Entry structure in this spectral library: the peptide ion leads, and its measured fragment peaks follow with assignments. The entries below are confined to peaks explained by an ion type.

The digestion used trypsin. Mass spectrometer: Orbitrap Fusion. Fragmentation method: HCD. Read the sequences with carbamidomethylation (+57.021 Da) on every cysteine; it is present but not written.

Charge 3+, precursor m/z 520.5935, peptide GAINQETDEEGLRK
147.113 (61) "y_1"
242.150 (38) "b_3"
372.152 (21) "int. NQE"
473.320 (59) "y_4"
474.242 (21) "y_8++"
538.765 (27) "y_9++"
593.789 (31) "y_10-H2O++"
594.284 (64) "y_10-NH3++"
602.362 (42) "y_5"
602.793 (24) "y_10++"
651.303 (43) "y_11-NH3++"
659.816 (91) "y_11++"
731.405 (100) "y_6"
846.432 (40) "y_7"
947.479 (78) "y_8"
1076.521 (67) "y_9"
Confidence: 99%

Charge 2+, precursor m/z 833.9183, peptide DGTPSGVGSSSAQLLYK
147.112 (51) "y_1"
224.103 (11) "int. PSG-H2O"
242.113 (31) "int. PSG"
256.092 (10) "b_3-H2O"
274.103 (40) "b_3"
310.176 (36) "y_2"
313.187 (35) "int. AQL"
341.181 (26) "int. PSGV"
423.260 (16) "y_3"
440.179 (10) "b_5-H2O"
536.344 (11) "y_4"
697.368 (42) "y_14++"
909.503 (18) "y_8"
996.534 (14) "y_9"
1053.555 (100) "y_10"
1152.620 (11) "y_11"
1209.643 (23) "y_12"
1296.677 (18) "y_13"
1393.728 (22) "y_14"
Confidence: 99%